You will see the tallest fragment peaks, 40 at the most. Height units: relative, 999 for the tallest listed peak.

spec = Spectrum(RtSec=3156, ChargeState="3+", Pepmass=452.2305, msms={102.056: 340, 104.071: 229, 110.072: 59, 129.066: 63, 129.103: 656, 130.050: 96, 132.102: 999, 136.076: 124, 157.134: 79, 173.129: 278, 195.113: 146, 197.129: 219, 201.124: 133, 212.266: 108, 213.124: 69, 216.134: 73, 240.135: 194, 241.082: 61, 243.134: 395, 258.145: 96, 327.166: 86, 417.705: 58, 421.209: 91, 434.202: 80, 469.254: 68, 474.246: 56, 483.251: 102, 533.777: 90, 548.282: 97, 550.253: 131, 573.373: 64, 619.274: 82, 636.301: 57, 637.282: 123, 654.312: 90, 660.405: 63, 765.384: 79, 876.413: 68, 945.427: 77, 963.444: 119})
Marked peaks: {"y1 +L": 132.102, "b2 +KE": 258.145, "b3 +Y": 421.209, "b4 +E": 550.253, "b5 +S": 637.282, "b6 +K": 765.384, "b8^2 +SL": 483.251, "y2-H2O": 243.134, "b2-H2O": 240.135, "b5-H2O": 619.274, "b7-H2O^2": 417.705, "b8-H2O^2": 474.246, "int SL-CO": 173.129, "int SL": 201.124, "int SK": 216.134, "E immonium": 102.056, "Y immonium": 136.076}
Leading candidate: KEYESKSLEEL
Confidence: 99%
Lower-ranked matches: -
Molecular formula: C59H95N13O23
Monoisotopic mass: 1353.6664 Da
Precursor error: +2.4 ppm
Explained intensity: 55%
Cleavages seen: 7 of 10
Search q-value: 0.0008
From protein: Nuclear pore complex protein Nup98-Nup96 (NUP98, P52948)
Protein's organism: Homo sapiens
Neutral mass: 1353.670 Da
Stretches of unproven order: K1-E2, S7-L8

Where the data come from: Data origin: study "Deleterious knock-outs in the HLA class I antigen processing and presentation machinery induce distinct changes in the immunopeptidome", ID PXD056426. Species of origin: Homo sapiens. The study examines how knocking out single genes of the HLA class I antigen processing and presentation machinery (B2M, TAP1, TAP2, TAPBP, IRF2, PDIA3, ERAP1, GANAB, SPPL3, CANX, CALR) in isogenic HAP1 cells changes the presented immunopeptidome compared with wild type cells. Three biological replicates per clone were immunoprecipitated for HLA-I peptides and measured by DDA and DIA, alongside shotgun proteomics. Sample conditions: strain: HAP1; material: cultured cells; extract: HLA class I immunopeptides (W6/32 immunoprecipitation). The peptides went into the measurement without being digested by a protease. These are HCD spectra acquired on Q Exactive HF.